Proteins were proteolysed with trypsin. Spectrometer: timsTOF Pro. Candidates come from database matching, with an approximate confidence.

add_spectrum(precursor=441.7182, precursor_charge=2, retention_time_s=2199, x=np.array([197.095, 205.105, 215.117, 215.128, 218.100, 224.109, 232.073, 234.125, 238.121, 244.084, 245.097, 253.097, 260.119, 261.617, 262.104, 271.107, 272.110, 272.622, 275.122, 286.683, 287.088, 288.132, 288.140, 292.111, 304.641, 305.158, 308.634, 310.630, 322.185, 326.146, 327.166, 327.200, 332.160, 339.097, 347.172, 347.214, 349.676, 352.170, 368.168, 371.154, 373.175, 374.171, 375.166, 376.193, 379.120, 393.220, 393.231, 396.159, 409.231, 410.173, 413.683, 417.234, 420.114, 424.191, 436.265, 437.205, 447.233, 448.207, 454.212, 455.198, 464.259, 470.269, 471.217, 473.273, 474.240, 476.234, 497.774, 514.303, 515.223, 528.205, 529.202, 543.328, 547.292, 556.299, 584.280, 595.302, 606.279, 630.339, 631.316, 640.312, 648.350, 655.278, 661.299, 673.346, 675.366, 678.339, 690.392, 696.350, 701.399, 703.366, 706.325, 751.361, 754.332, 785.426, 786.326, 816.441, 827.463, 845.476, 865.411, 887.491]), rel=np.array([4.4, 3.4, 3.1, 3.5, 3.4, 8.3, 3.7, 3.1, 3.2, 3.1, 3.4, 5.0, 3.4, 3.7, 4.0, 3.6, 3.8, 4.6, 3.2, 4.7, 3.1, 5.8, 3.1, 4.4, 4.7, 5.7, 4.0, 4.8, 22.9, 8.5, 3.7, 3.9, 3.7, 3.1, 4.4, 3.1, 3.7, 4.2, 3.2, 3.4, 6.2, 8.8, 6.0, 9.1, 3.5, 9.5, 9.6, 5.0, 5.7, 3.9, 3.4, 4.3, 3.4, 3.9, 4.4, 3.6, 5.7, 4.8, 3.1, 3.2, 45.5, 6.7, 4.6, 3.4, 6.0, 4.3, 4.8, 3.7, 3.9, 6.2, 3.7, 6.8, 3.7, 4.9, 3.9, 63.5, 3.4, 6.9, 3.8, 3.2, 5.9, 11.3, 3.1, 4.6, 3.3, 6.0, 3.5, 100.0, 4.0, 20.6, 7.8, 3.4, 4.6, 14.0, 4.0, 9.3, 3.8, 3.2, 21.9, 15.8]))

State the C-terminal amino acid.
Arginine (R)

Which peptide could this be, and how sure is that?
WTMAAFR
Match probability: 0.99
Other candidates: none

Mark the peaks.
mz,ion
322.185,y2 +FR
393.220,y3 +A
464.259,y4 +A
595.302,y5 +M
696.350,y6 +T
288.132,b2 +WT
305.158,y2-NH3
376.193,y3-NH3
447.233,y4-NH3
678.339,y6-H2O
375.166,int(TMAA)

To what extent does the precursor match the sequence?
Calculated m/z 441.7182 implies an error of +0.1 ppm.

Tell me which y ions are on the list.
y2, y3, y4, y5 and y6.